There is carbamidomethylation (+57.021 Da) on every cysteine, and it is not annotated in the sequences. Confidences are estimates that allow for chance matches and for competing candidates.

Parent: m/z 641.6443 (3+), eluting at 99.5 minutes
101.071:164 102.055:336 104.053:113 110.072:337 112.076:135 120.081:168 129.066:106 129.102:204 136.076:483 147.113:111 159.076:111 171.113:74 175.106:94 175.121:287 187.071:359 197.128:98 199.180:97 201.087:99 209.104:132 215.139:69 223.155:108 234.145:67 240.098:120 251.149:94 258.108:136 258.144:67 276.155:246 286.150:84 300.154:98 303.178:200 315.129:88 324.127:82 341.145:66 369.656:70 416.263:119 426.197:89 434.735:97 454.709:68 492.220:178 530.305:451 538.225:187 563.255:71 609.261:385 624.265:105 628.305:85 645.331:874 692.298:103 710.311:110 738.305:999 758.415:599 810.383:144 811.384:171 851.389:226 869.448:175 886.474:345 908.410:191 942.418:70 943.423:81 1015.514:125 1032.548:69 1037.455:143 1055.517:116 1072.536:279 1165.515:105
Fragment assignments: b7 = 738.31, y5 = 645.33, y6 = 758.42, y4 = 530.31, b6 = 609.26, internal AD = 187.07, y7 = 886.47, imm(H) = 110.07, imm(E) = 102.06, y1 = 175.12, y9 = 1072.54, b8 = 851.39, y2 = 303.18, b9 = 908.41, b5 = 538.23, y7-NH3 = 869.45, imm(Q) = 101.07, b10 = 1037.46, internal EQ = 258.11, b2 = 209.10, y8 = 1015.51, internal EQ-H2O = 240.10, y3 = 416.26, y9-NH3 = 1055.52, internal AD-CO = 159.08, a7 = 710.31, b11 = 1165.52, internal AE = 201.09, internal VAE = 300.15, y7-H2O++ = 434.74, b8++ = 426.20, internal GEQ = 315.13, y5-NH3 = 628.31, y2-NH3 = 286.15, b3 = 324.13, internal VA = 171.11, b7++ = 369.66, b9++ = 454.71
Assignment: HADS[Formyl]VAELGEQIDNLQR, very likely
Chemical formula: C79H127N25O31; Matched intensity: 72%; Cleavages seen: 14 of 16; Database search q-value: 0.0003; Residues the ladder does not order: H1-A2, S4-V5

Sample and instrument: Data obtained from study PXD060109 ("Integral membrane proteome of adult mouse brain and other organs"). Source species: Mus musculus. Sample details: genotype: wild type; material: skeletal muscle; extract: integral membrane fraction (carbonate-extracted); time: adult. For digestion, trypsin was used.